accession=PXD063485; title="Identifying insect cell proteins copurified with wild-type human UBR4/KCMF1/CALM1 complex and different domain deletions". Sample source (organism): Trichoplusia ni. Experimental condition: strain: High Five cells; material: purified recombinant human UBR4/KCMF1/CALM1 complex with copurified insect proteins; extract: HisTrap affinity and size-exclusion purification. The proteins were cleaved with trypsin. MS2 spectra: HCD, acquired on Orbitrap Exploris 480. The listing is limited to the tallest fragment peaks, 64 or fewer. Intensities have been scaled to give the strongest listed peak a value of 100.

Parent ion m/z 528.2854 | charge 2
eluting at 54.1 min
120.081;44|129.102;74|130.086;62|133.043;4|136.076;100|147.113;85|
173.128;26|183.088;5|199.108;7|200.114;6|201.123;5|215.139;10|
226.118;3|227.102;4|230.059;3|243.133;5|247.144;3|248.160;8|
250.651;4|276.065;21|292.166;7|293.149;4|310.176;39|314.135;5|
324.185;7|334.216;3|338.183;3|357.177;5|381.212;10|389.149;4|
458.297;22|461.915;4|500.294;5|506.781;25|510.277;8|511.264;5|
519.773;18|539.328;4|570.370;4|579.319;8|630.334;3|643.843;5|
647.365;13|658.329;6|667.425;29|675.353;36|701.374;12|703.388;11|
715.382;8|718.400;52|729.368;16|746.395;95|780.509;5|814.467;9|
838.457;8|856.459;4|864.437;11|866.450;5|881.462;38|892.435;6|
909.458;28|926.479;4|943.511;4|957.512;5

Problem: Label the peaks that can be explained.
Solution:
147.113,y1 +K
310.176,y2 +Y
381.212,y3 +A
856.459,y7
200.114,b1 +[Carbamyl]-R
675.353,b5
338.183,b5 2+
746.395,b6 +A
909.458,b7 +Y
129.102,y1-H2O
130.086,y1-NH3
292.166,y2-H2O
293.149,y2-NH3
510.277,b4-H2O
511.264,b4-NH3
658.329,b5-NH3
729.368,b6-NH3
892.435,b7-NH3
647.365,a5
718.400,a6
881.462,a7
519.773,precursor-NH3 2+
120.081,Imm-F
136.076,Imm-Y

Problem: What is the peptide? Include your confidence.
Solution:
1. [Carbamyl]-RLNTFAYK (fairly high, 85%)